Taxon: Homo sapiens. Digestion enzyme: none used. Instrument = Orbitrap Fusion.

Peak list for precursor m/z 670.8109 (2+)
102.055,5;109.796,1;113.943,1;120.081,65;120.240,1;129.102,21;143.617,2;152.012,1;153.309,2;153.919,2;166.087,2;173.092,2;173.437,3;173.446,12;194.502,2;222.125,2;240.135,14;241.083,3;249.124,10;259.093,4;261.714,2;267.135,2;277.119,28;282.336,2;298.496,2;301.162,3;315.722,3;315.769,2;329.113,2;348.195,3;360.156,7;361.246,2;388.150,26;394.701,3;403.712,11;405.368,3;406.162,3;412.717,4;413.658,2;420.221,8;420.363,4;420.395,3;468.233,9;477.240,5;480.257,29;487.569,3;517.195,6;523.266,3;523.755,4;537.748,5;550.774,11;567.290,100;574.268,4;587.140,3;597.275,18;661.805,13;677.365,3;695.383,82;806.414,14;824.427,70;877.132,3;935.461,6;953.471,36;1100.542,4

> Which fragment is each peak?
y1 +F: 166.087
y2 +T: 267.135
y4 +GR: 480.257
y5 +S: 567.290
y6 +K: 695.383
y6++: 348.195
y7 +E: 824.427
y7++: 412.717
y8 +E: 953.471
y8++: 477.240
y9 +F: 1100.542
y9++: 550.774
b2 +(-17.03)-QE: 241.083
b3 +F: 388.150
b4 +E: 517.195
b9++: 537.748
y2-H2O: 249.124
y7-H2O: 806.414
y7-H2O++: 403.712
y8-H2O: 935.461
y8-H2O++: 468.233
a3: 360.156
p-H2O++: 661.805
internal EE: 259.093
internal EF: 277.119
internal SGR: 301.162
internal EFE: 406.162
E immonium: 102.055
F immonium: 120.081

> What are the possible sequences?
(-17.03)-QEFEEKSGRTF - confident

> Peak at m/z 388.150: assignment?
The ion at m/z 388.150 is b3, corresponding to the first 3 residues (QEF), charge 1+.

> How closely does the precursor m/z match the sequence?
Theoretical m/z 670.8095; mass error +2.1 ppm.

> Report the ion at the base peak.
The ion at m/z 567.290 is y5, corresponding to the last 5 residues (SGRTF), charge 1+.